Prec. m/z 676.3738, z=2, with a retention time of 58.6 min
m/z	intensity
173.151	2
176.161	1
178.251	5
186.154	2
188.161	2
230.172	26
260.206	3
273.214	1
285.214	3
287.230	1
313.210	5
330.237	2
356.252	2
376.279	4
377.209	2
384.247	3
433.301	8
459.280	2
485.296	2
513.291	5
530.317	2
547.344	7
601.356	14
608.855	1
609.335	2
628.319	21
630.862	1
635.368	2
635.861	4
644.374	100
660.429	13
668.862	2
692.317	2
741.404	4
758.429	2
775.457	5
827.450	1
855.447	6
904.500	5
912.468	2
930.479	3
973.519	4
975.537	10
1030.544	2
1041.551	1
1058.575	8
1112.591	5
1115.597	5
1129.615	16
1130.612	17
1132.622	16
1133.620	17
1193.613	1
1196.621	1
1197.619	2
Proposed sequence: [TMT6plex]-M[Oxidation]AEDLNGK[TMT6plex] (confidence 0.99)
Modifications: a TMT 6/10/11-plex tag on the N-terminus, oxidation on M1 and a TMT 6/10/11-plex tag on K8
Elemental formula: C51[13C]8H100N12[15N]2O19S
Intensity explained: 59%
Bond coverage: 7 of 7
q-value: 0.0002
From protein: RNP-1 like RNA-binding protein (Dhaf_4331, B8FUR6)
Protein positions: 58-65
Species: Desulfitobacterium hafniense
Precursor neutral mass: 1350.733 Da
Order not fixed by the main ion series: none
Peak assignments:
whole tag: 230.172
y1: 376.279
b1: 377.209
b2-CH4SO: 384.247
y2: 433.301
b3-CH4SO: 513.291
y3-NH3: 530.317
y3: 547.344
b4-CH4SO: 628.319
prec-CH4SO²⁺: 644.374
y4: 660.429
b4: 692.317
b5-CH4SO: 741.404
y5-NH3: 758.429
y5: 775.457
b6-CH4SO: 855.447
y6: 904.500
b7-CH4SO: 912.468
y7: 975.537

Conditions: The origin of the sample is Desulfitobacterium hafniense DCB-2. Protein cleavage by trypsin. Fragmentation: HCD; instrument: Orbitrap Fusion Lumos.